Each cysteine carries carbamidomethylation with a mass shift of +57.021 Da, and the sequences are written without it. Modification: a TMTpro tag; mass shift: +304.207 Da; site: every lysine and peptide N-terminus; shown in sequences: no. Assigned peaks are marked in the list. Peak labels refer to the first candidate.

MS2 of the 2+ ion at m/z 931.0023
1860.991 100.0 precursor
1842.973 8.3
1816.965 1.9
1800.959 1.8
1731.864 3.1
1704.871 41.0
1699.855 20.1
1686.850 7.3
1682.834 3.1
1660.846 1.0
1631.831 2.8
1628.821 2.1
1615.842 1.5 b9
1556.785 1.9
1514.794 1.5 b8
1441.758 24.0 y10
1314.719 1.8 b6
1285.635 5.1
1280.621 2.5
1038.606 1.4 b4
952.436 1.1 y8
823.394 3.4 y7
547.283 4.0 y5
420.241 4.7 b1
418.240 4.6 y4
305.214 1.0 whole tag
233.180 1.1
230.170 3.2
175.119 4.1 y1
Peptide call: DGKEFEEATAR, 99%
Modifications: only the fixed ones
Formula: C68[13C]14H131N17[15N]4O27
Precursor error: +1.4 ppm
Share of listed intensity explained: 59%
Cleavages seen: 8 of 10
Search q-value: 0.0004
Species: Python bivittatus
Residues whose order the peaks leave open: G2-K3, F5-E6

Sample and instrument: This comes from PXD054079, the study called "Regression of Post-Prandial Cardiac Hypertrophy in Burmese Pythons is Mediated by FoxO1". Taxon: Python bivittatus. Conditions of this sample: material: heart ventricle tissue; mixed: pooled feeding timepoints (TMT multiplex). The proteins underwent trypsin digestion. For these measurements the instrument was Q Exactive HF-X. These are deconvoluted peaks, so an ion of higher charge, the precursor included, can appear at its 1+ m/z.